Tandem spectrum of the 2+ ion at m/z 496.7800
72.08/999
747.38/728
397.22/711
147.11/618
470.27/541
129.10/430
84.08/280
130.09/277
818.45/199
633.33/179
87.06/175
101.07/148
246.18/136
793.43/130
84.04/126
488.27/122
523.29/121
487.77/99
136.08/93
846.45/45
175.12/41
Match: RVVDYNVK
Assignment confidence: confident, 99%
Other contenders: none found
Modified residues: none
Calculated mass: 991.5451 Da
Mass error: +0.4 ppm
Share of listed intensity explained: 81%
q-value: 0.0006
From protein: Electron transfer flavoprotein subunit beta (etfB, Q88F96)
Measured neutral mass: 991.545 Da
Explained peaks: 72.08 immonium V | 84.08 immonium K-NH3 | 87.06 immonium N | 129.10 y1-H2O | 130.09 y1-NH3 | 136.08 immonium Y | 147.11 y1 | 246.18 y2 | 470.27 b4 | 487.77 prec-H2O 2+ | 488.27 prec-NH3 2+ | 523.29 y4 | 633.33 b5 | 747.38 b6 | 818.45 a7 | 846.45 b7

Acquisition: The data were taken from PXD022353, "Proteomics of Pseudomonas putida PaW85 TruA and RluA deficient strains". The sample was prepared from Pseudomonas putida KT2440. The sample: strain: PaW85 (KT2440 isogenic); material: whole cells; genotype: rluA deletion; medium: M9 glucose + casamino acids; time: mid-log phase. Enzyme used for proteolysis: trypsin. For these measurements the instrument was LTQ Orbitrap XL.